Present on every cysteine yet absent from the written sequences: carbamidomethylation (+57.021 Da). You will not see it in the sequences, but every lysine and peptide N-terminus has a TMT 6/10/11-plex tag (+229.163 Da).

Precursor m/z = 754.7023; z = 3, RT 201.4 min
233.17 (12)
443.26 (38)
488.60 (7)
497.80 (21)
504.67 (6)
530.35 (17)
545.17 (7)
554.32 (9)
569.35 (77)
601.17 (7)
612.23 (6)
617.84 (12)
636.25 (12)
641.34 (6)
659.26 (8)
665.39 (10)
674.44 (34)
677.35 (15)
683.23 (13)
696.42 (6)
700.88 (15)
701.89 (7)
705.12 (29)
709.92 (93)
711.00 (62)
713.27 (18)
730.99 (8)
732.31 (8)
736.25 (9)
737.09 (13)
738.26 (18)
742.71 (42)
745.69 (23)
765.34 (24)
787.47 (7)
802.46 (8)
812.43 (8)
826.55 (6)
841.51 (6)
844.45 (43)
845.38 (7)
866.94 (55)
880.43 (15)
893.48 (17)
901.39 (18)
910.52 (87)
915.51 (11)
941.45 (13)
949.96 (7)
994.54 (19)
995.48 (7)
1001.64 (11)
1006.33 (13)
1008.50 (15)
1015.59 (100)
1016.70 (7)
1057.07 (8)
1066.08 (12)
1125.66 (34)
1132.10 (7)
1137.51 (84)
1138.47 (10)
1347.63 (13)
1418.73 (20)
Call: ENYEDQEPLAGQESPITL (confidence 99%)
Modifications: only the fixed ones; Share of listed intensity explained: 69%; Protein: Tankyrase 1 binding protein 1 (Tnks1bp1, D3ZF26); Protein positions: 583-600; Neutral mass: 2261.085 Da; Stretches of unproven order: E1-Y3, P15-I16
Ion assignments: y2 = 233.17 | y4 = 443.26 | y5 = 530.35 | y6 = 659.26 | y7 = 787.47 | y8 = 844.45 | y9 = 915.51 | y11 = 1125.66 | b3 = 636.25 | b4 = 765.34 | b5 = 880.43 | b6 = 1008.50 | b7 = 1137.51 | b7^2 = 569.35 | b8^2 = 617.84 | b9 = 1347.63 | b9^2 = 674.44 | b10 = 1418.73 | b10^2 = 709.92 | b11^2 = 738.26 | b12^2 = 802.46 | b13^2 = 866.94 | b14^2 = 910.52 | b16^2 = 1015.59 | b17^2 = 1066.08 | y6-18 = 641.34 | y8-18 = 826.55 | b9-18^2 = 665.39 | b10-18^2 = 700.88 | b14-18^2 = 901.39 | b15-18^2 = 949.96 | b17-18^2 = 1057.07 | y8+i = 845.38 | b7+i = 1138.47

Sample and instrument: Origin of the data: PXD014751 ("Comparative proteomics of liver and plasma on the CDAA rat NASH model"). In terms of species, the sample is from Rattus norvegicus. Experimental condition: strain: Han Wistar (RjHan:WI); time: 12 weeks on diet; diet: CDAA and CSAA animals mixed in one TMT plex. Peptides were produced with trypsin as the protease. Instrument = Orbitrap Fusion Lumos; fragmentation = CID. Low-resolution MS/MS; allow 0.5 m/z on fragment masses.